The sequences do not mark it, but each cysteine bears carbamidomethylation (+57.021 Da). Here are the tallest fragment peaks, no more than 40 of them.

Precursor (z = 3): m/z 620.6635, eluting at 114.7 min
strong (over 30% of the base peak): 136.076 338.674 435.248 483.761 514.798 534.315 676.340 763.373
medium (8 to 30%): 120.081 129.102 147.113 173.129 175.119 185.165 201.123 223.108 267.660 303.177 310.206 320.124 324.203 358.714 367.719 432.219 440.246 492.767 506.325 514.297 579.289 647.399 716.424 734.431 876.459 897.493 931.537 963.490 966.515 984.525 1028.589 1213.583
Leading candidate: (+27.99)-IRHVISYSLSPFEQR (fairly high, 90%)
Backbone bonds with an ion: 12 of 14 | Source protein: Cytochrome b-c1 complex subunit 8 (Uqcrq, Q9CQ69) | Protein positions: 11-25 | Order not shown by the fragments: I1-H3
Fragment annotation: 120.081 (imm. F) | 136.076 (imm. Y) | 173.129 (int IS-CO) | 175.119 (y1) | 201.123 (int IS) | 267.660 (b4(2+)) | 303.177 (y2) | 324.203 (b5(2+)) | 338.674 (y5(2+)) | 358.714 (b6-H2O(2+)) | 367.719 (b6(2+)) | 432.219 (y3) | 435.248 (b3) | 440.246 (b7-H2O(2+)) | 483.761 (b8-H2O(2+)) | 492.767 (b8(2+)) | 534.315 (b4) | 579.289 (y4) | 647.399 (b5) | 676.340 (y5) | 716.424 (b6-H2O) | 734.431 (b6) | 763.373 (y6) | 876.459 (y7) | 897.493 (b7) | 963.490 (y8) | 966.515 (b8-H2O) | 984.525 (b8) | 1213.583 (y10)

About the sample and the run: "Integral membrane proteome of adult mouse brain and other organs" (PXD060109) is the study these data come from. Organism of origin: Mus musculus. Conditions of this sample: genotype: wild type; material: heart; extract: integral membrane fraction (carbonate-extracted); time: adult. The digestion used trypsin.